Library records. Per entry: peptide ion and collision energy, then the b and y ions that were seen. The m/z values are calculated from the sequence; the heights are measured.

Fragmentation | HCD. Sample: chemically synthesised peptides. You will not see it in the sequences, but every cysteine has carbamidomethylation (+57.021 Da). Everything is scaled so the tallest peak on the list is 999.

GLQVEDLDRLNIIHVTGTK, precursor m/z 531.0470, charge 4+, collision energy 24
147.113 42 y1
171.113 227 b2
299.171 156 b3
456.265 58 y12(3+)
493.960 56 y13(3+)
505.298 75 y5
527.282 96 b5
532.302 127 y14(3+)
575.316 324 y15(3+)
608.339 999 y16(3+)
642.357 66 y6
651.025 435 y17(3+)
740.412 57 b13(2+)
797.949 165 y14(2+)
862.471 185 y15(2+)

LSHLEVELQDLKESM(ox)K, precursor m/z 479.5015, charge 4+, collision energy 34
147.113 319 y1
201.123 301 b2
290.658 128 b5(2+)
294.148 73 y2
319.663 92 y5(2+)
338.182 849 b3
340.192 24 b6(2+)
369.862 17 y9(3+)
376.205 338 y6(2+)
381.180 233 y3
404.714 47 b7(2+)
433.718 127 y7(2+)
451.266 301 b4
461.256 17 b8(2+)
497.747 217 y8(2+)
510.223 372 y4
554.289 494 y9(2+)
572.294 83 y14(3+)
580.309 999 b5
601.305 311 y15(3+)
618.811 284 y10(2+)
638.318 327 y5
668.345 185 y11(2+)
679.377 325 b6
732.866 99 y12(2+)
751.402 204 y6
808.420 255 b7
811.425 50 b14(2+)
866.429 387 y7
921.504 30 b8
994.487 125 y8
1107.571 53 y9
1164.589 35 b10
1236.614 24 y10

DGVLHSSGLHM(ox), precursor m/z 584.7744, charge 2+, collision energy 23
166.053 999 y1
272.124 251 b3
303.112 150 y2
385.208 59 b4
392.674 264 y7(2+)
449.216 390 y8(2+)
473.218 52 y4
498.750 64 y9(2+)
502.251 397 b10(2+)
522.267 198 b5
527.261 525 y10(2+)
560.250 78 y5
647.282 282 y6
784.341 261 y7
866.437 148 b9
897.425 84 y8
1003.496 196 b10